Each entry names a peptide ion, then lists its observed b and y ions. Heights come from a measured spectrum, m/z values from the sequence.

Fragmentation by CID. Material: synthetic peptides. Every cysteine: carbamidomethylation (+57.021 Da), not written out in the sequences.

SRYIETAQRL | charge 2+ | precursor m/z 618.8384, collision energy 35
mz 244.140, ab 46.66, annotation b2
mz 288.203, ab 6.67, annotation y2
mz 375.693, ab 20.00, annotation b6²⁺
mz 475.241, ab 13.33, annotation b8²⁺
mz 487.299, ab 13.33, annotation y4
mz 520.288, ab 26.66, annotation b4
mz 553.291, ab 86.67, annotation b9²⁺
mz 575.322, ab 20.00, annotation y9²⁺
mz 588.346, ab 100.00, annotation y5
mz 649.330, ab 73.34, annotation b5
mz 717.389, ab 39.99, annotation y6
mz 750.378, ab 26.66, annotation b6
mz 821.415, ab 26.66, annotation b7
mz 830.473, ab 26.66, annotation y7
mz 949.474, ab 33.33, annotation b8
mz 993.536, ab 73.34, annotation y8

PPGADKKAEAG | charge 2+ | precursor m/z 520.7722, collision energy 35
mz 195.113, ab 2.00, annotation b2
mz 347.698, ab 3.00, annotation b7²⁺
mz 423.719, ab 6.00, annotation y9²⁺
mz 438.198, ab 21.00, annotation b5
mz 447.738, ab 27.00, annotation b9²⁺
mz 472.246, ab 100.00, annotation y10²⁺
mz 475.251, ab 7.00, annotation y5
mz 483.256, ab 37.99, annotation b10²⁺
mz 603.346, ab 17.00, annotation y6
mz 694.388, ab 11.00, annotation b7
mz 718.373, ab 3.00, annotation y7
mz 765.425, ab 6.00, annotation b8
mz 789.410, ab 2.00, annotation y8
mz 846.432, ab 3.00, annotation y9
mz 894.468, ab 2.00, annotation b9
mz 943.484, ab 9.00, annotation y10

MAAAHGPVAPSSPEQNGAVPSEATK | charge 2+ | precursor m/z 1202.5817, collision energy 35
mz 482.218, ab 6.00, annotation b5
mz 535.272, ab 2.00, annotation y5
mz 539.240, ab 8.00, annotation b6
mz 632.325, ab 62.99, annotation y6
mz 707.844, ab 3.00, annotation y14²⁺
mz 731.393, ab 9.00, annotation y7
mz 735.361, ab 15.00, annotation b8
mz 799.886, ab 3.00, annotation y16²⁺
mz 802.430, ab 1.00, annotation y8
mz 806.398, ab 42.99, annotation b9
mz 859.452, ab 7.00, annotation y9
mz 886.923, ab 1.00, annotation b19²⁺
mz 961.976, ab 5.00, annotation y20²⁺
mz 973.495, ab 5.00, annotation y10
mz 990.483, ab 4.00, annotation b11
mz 1030.506, ab 17.00, annotation y21²⁺
mz 1066.024, ab 7.00, annotation y22²⁺
mz 1077.515, ab 7.00, annotation b12
mz 1079.005, ab 4.00, annotation b23²⁺
mz 1101.553, ab 9.00, annotation y11
mz 1129.529, ab 1.00, annotation b24²⁺
mz 1137.062, ab 3.00, annotation y24²⁺
mz 1174.567, ab 1.00, annotation b13
mz 1303.610, ab 10.00, annotation b14
mz 1327.649, ab 15.00, annotation y13
mz 1414.681, ab 7.00, annotation y14
mz 1431.669, ab 6.00, annotation b15
mz 1501.713, ab 2.00, annotation y15
mz 1545.711, ab 6.00, annotation b16
mz 1598.766, ab 71.00, annotation y16
mz 1602.733, ab 1.00, annotation b17
mz 1669.803, ab 23.00, annotation y17
mz 1673.770, ab 14.00, annotation b18
mz 1772.839, ab 100.00, annotation b19
mz 1865.924, ab 17.00, annotation y19
mz 1922.945, ab 18.99, annotation y20

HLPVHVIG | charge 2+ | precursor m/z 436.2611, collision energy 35
mz 189.123, ab 4.00, annotation y2
mz 213.129, ab 2.00, annotation y4²⁺
mz 224.139, ab 1.00, annotation b4²⁺
mz 251.150, ab 23.00, annotation b2
mz 288.192, ab 1.00, annotation y3
mz 292.669, ab 30.00, annotation b5²⁺
mz 342.203, ab 93.99, annotation b6²⁺
mz 398.745, ab 100.00, annotation b7²⁺
mz 425.251, ab 3.00, annotation y4
mz 447.271, ab 2.00, annotation b4
mz 584.330, ab 10.00, annotation b5
mz 621.372, ab 22.00, annotation y6
mz 683.399, ab 10.00, annotation b6
mz 734.456, ab 2.00, annotation y7

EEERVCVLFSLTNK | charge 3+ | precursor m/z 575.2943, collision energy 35
mz 259.092, ab 2.00, annotation b2
mz 261.156, ab 8.00, annotation y2
mz 272.622, ab 2.00, annotation b4²⁺
mz 281.663, ab 3.00, annotation y5²⁺
mz 322.156, ab 1.00, annotation b5²⁺
mz 355.198, ab 14.00, annotation y6²⁺
mz 362.203, ab 15.00, annotation y3
mz 388.135, ab 1.00, annotation b3
mz 402.171, ab 6.00, annotation b6²⁺
mz 411.740, ab 18.01, annotation y7²⁺
mz 451.705, ab 12.00, annotation b7²⁺
mz 461.274, ab 7.00, annotation y8²⁺
mz 475.287, ab 18.01, annotation y4
mz 508.247, ab 20.00, annotation b8²⁺
mz 541.289, ab 7.00, annotation y9²⁺
mz 544.236, ab 10.00, annotation b4
mz 562.320, ab 52.00, annotation y5
mz 590.823, ab 3.00, annotation y10²⁺
mz 625.298, ab 12.00, annotation b10²⁺
mz 643.305, ab 3.00, annotation b5
mz 668.874, ab 5.00, annotation y11²⁺
mz 681.840, ab 3.00, annotation b11²⁺
mz 709.388, ab 100.00, annotation y6
mz 732.364, ab 6.00, annotation b12²⁺
mz 733.395, ab 11.00, annotation y12²⁺
mz 789.385, ab 3.00, annotation b13²⁺
mz 797.917, ab 4.00, annotation y13²⁺
mz 803.335, ab 2.00, annotation b6
mz 822.472, ab 31.01, annotation y7
mz 902.404, ab 5.00, annotation b7
mz 921.540, ab 8.00, annotation y8
mz 1015.488, ab 2.00, annotation b8
mz 1081.571, ab 2.00, annotation y9

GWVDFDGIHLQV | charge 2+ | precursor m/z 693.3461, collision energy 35
mz 244.108, ab 16.00, annotation b2
mz 246.145, ab 1.00, annotation y2
mz 343.176, ab 10.00, annotation b3
mz 359.229, ab 4.00, annotation y3
mz 458.203, ab 5.00, annotation b4
mz 464.748, ab 2.00, annotation y8²⁺
mz 496.288, ab 36.01, annotation y4
mz 514.235, ab 4.00, annotation b9²⁺
mz 522.261, ab 3.00, annotation y9²⁺
mz 570.777, ab 10.00, annotation b10²⁺
mz 571.796, ab 16.00, annotation y10²⁺
mz 605.272, ab 12.00, annotation b5
mz 609.372, ab 5.00, annotation y5
mz 634.807, ab 100.00, annotation b11²⁺
mz 664.835, ab 98.00, annotation y11²⁺
mz 666.393, ab 56.98, annotation y6
mz 720.299, ab 11.00, annotation b6
mz 777.320, ab 3.00, annotation b7
mz 781.420, ab 20.00, annotation y7
mz 890.404, ab 29.00, annotation b8
mz 928.489, ab 14.00, annotation y8
mz 1027.463, ab 10.00, annotation b9
mz 1043.516, ab 45.00, annotation y9
mz 1140.547, ab 8.00, annotation b10
mz 1142.584, ab 20.00, annotation y10
mz 1268.606, ab 2.00, annotation b11

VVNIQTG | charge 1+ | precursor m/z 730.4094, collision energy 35
mz 305.146, ab 16.00, annotation y3
mz 313.187, ab 37.01, annotation b3
mz 418.230, ab 5.00, annotation y4
mz 426.271, ab 75.00, annotation b4
mz 532.273, ab 12.00, annotation y5
mz 554.330, ab 100.00, annotation b5
mz 655.377, ab 100.00, annotation b6

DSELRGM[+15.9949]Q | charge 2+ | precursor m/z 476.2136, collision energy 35
mz 147.076, ab 39.53, annotation y1
mz 203.066, ab 13.95, annotation b2
mz 294.112, ab 8.14, annotation y2
mz 301.151, ab 2.33, annotation b5²⁺
mz 310.663, ab 5.81, annotation y5²⁺
mz 329.661, ab 2.33, annotation b6²⁺
mz 332.109, ab 19.76, annotation b3
mz 351.133, ab 33.72, annotation y3
mz 375.184, ab 37.21, annotation y6²⁺
mz 403.179, ab 19.76, annotation b7²⁺
mz 418.700, ab 80.22, annotation y7²⁺
mz 445.193, ab 22.09, annotation b4
mz 507.234, ab 55.81, annotation y4
mz 601.294, ab 55.81, annotation b5
mz 620.318, ab 100.00, annotation y5
mz 658.315, ab 9.30, annotation b6
mz 749.361, ab 34.89, annotation y6
mz 805.351, ab 77.93, annotation b7

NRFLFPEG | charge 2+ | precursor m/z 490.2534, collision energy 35
mz 271.151, ab 2.00, annotation b2
mz 302.135, ab 79.00, annotation y3
mz 388.216, ab 13.00, annotation b6²⁺
mz 418.220, ab 2.00, annotation b3
mz 433.232, ab 2.00, annotation y7²⁺
mz 449.203, ab 32.01, annotation y4
mz 452.737, ab 37.01, annotation b7²⁺
mz 531.304, ab 35.01, annotation b4
mz 678.372, ab 100.00, annotation b5
mz 709.356, ab 2.00, annotation y6

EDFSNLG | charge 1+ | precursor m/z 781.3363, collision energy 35
mz 303.166, ab 1.00, annotation y3
mz 390.198, ab 3.00, annotation y4
mz 392.145, ab 1.00, annotation b3
mz 479.177, ab 2.00, annotation b4
mz 537.267, ab 4.00, annotation y5
mz 593.220, ab 13.00, annotation b5
mz 706.304, ab 100.00, annotation b6